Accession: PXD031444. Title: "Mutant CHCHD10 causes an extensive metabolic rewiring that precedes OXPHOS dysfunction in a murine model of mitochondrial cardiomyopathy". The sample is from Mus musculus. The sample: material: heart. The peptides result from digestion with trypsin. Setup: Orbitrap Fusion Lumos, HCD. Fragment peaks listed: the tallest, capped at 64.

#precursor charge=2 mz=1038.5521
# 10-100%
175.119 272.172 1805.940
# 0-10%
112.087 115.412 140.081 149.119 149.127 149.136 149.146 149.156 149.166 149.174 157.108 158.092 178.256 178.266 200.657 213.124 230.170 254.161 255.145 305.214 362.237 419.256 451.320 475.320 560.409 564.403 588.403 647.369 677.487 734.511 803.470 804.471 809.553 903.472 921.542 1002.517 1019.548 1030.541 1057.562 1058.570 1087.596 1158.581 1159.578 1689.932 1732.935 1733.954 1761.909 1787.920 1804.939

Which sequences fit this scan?
[+304.2071]-NIDRTDLQTITNDPR (prob. 99%)

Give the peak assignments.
{"175.119": "y1", "272.172": "y2", "1057.562": "y9", "419.256": "b1", "647.369": "b3", "803.470": "b4", "1019.548": "b6", "1804.939": "b13", "157.108": "y1-H2O", "158.092": "y1-NH3", "254.161": "y2-H2O", "255.145": "y2-NH3", "1002.517": "b6-NH3", "1787.920": "b13-NH3", "112.087": "imm. R-NH3", "305.214": "cleaved tag", "804.471": "b4 M+1", "1058.570": "y9 M+1"}

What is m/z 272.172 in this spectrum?
The peak at m/z 272.172 comes from y2, that is, the last 2 residues (PR), charge 1+.

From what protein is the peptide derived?
Collagen alpha-3(VI) chain (Col6a3, E9PWQ3), residues 1574 to 1588.